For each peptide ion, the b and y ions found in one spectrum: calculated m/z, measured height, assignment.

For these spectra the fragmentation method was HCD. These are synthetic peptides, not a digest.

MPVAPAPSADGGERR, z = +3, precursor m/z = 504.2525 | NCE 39
166.114 5 = y2++
175.119 52 = y1
229.101 7 = b2
287.656 29 = y5++
328.169 36 = b3
331.220 15 = y2
399.206 10 = b4
424.204 6 = y8++
472.731 100 = y9++
508.249 26 = y10++
556.776 88 = y11++
574.306 39 = y5
592.294 62 = y12++
641.829 15 = y13++
690.355 12 = y14++
847.402 6 = y8
944.454 13 = y9
1015.492 5 = y10

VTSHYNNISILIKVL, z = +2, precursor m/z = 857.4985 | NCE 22
359.265 22 = y3
425.214 3 = b4
472.349 6 = y4
565.285 5 = b10++
585.433 4 = y5
588.278 3 = b5
621.828 14 = b11++
678.370 9 = b12++
698.517 1 = y6
702.321 1 = b6
713.924 5 = y12++
742.417 8 = b13++
757.440 8 = y13++
785.549 5 = y7
791.951 100 = b14++
807.964 2 = y14++
816.363 1 = b7
929.448 6 = b8
1016.480 2 = b9
1126.719 2 = y10
1129.564 8 = b10
1242.648 15 = b11
1355.732 24 = b12

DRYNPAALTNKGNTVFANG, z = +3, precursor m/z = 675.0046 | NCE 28
190.082 69 = y2
261.119 29 = y3
323.651 13 = b5++
359.169 28 = b6++
394.688 18 = b7++
408.188 34 = y4
451.230 14 = b8++
501.754 12 = b9++
549.242 74 = b4
708.355 31 = b13++
717.331 52 = b6
758.879 81 = b14++
788.369 100 = b7
794.908 23 = y16++
808.413 69 = b15++
881.947 24 = b16++
901.453 92 = b8
917.466 39 = b17++
1002.500 26 = b9
1116.543 17 = b10

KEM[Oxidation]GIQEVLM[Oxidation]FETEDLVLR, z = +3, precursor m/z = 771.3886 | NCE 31
175.119 19 = y1
258.145 2 = b2
288.203 20 = y2
352.176 5 = b6++
387.271 15 = y3
405.180 4 = b3
416.697 26 = b7++
462.202 2 = b4
466.231 18 = b8++
500.355 27 = y4
522.773 10 = b9++
561.295 3 = y9++
575.286 21 = b5
596.291 13 = b10++
615.382 27 = y5
634.813 4 = y10++
669.825 2 = b11++
691.355 4 = y11++
703.344 18 = b6
734.347 2 = b12++
744.425 35 = y6
784.870 1 = b13++
832.387 58 = b7
845.473 100 = y7
869.440 1 = y14++
931.455 62 = b8
954.493 3 = y16++
974.515 63 = y8
1044.539 34 = b9
1069.523 1 = b18++
1092.532 1 = y18++
1121.584 91 = y9
1191.575 12 = b10
1268.619 25 = y10
1338.643 2 = b11
1381.703 8 = y11

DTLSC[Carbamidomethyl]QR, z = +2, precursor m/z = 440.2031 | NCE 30
175.119 7 = y1
217.082 27 = b2
303.178 5 = y2
332.166 7 = y5++
463.208 20 = y3
550.240 100 = y4
663.324 60 = y5